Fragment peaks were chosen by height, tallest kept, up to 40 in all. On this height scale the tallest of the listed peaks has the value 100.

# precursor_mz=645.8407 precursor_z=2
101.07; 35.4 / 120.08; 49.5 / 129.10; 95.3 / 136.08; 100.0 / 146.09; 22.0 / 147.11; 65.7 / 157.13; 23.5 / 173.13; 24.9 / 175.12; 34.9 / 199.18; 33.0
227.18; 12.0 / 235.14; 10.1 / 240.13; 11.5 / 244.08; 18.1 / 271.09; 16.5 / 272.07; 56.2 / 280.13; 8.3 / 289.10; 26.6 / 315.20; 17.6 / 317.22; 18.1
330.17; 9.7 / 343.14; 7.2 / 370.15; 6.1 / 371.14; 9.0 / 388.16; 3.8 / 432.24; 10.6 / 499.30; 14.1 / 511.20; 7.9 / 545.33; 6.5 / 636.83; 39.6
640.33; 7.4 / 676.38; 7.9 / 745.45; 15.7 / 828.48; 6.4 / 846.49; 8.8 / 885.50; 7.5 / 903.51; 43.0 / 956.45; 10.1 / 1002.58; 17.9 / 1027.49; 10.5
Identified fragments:
101.07 a1
129.10 y1-H2O
147.11 y1
271.09 b2-H2O
272.07 b2-NH3
289.10 b2
317.22 y3
330.17 int TLD
370.15 b3-H2O
371.14 b3-NH3
388.16 b3
432.24 y4
545.33 y5
636.83 precursor-H2O²⁺
745.45 y7
828.48 y8-H2O
846.49 y8
885.50 y9-H2O
903.51 y9
956.45 b9-H2O
1002.58 y10
1027.49 b10-H2O
Putative peptide: QC(+57.02)VGTVTLDAVK
Certainty: very strong
Other candidates: none
Elemental formula: C54H95N15O19S; Share of listed intensity explained: 56%; Bonds covered: 8 of 11; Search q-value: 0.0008; Organism: Capra hircus

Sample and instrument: The material is from Capra hircus. Experimental condition: material: rumen fluid. Protein digestion was performed with trypsin. Spectra were acquired on Q Exactive HF.